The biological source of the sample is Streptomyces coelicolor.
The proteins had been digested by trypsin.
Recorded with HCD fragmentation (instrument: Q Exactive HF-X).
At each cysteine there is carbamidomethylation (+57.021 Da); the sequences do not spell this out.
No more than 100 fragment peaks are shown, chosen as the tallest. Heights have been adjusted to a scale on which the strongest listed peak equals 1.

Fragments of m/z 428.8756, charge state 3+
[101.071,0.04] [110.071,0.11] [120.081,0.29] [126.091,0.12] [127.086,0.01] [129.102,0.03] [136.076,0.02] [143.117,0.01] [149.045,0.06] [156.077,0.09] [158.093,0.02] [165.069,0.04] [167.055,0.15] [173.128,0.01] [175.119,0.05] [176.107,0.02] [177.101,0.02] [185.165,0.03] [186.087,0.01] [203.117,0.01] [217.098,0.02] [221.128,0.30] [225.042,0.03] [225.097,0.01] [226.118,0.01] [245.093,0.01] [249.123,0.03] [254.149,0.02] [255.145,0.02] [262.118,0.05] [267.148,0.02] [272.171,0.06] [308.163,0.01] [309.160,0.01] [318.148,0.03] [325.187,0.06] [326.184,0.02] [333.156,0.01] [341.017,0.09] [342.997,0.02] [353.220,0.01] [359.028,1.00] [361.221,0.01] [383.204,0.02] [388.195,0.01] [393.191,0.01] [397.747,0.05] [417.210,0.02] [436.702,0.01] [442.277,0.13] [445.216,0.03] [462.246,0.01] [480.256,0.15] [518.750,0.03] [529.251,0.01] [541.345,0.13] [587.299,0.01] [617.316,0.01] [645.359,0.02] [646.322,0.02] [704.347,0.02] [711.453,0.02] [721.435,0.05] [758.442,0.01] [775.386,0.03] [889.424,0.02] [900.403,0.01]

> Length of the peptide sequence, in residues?
The peptide is 11 residues long.

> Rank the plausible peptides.
TFFNASHPGK[Acetyl]H
Confidence: 99%

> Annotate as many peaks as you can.
imm(H) 110.07 | imm(F) 120.08 | imm(K(ac)-NH3) 126.09 | imm(K(ac)) 143.12 | y1 156.08 | a2 221.13 | b2 249.12 | y5(2+) 309.16 | internal PGK[Acetyl] 325.19 | y2 326.18 | internal FNA 333.16 | y3 383.20 | y7(2+) 388.20 | y8-NH3(2+) 436.70 | y8(2+) 445.22 | y4-H2O 462.25 | y4 480.26 | y9(2+) 518.75 | y5 617.32 | y6 704.35 | y7 775.39 | y8 889.42